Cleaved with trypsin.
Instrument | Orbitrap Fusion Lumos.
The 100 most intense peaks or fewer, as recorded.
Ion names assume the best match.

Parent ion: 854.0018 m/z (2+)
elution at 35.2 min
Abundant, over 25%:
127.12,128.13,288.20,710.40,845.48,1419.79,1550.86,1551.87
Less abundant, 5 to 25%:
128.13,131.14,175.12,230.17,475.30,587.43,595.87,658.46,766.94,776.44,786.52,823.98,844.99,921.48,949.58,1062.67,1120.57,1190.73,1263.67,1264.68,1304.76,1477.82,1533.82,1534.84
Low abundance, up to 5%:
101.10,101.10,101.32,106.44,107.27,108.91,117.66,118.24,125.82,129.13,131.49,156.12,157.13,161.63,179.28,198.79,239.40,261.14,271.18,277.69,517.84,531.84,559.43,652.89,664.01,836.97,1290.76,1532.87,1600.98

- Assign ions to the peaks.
  * 127.12 = reporter ion
* 128.13 = reporter ion
* 128.13 = reporter ion
* 129.13 = reporter ion
* 131.14 = reporter ion
* 175.12 = y1
* 230.17 = whole tag
* 271.18 = y2-NH3
* 288.20 = y2
* 531.84 = b5^2+
* 559.43 = a1
* 587.43 = b1
* 595.87 = b6^2+
* 652.89 = b7^2+
* 658.46 = b2
* 710.40 = b8^2+
* 766.94 = b9^2+
* 786.52 = b3
* 844.99 = precursor-H2O^2+
* 845.48 = precursor-NH3^2+
* 921.48 = y7
* 949.58 = b4
* 1062.67 = b5
* 1120.57 = y9
* 1190.73 = b6
* 1304.76 = b7
* 1419.79 = b8
* 1532.87 = b9

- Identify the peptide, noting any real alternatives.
  [TMT6plex]-K[TMT6plex]AQYLQNDIR
Confidence: firm, 99%

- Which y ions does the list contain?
  y1, y2, y7 and y9.

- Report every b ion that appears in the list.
  b1, b2, b3, b4, b5, b6, b7, b8 and b9.

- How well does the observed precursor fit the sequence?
  With a calculated m/z of 854.0013, the error comes to +0.6 ppm.

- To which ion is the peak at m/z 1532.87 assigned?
  Peak m/z 1532.87 -> b9: the first 9 residues (KAQYLQNDI), charge 1+.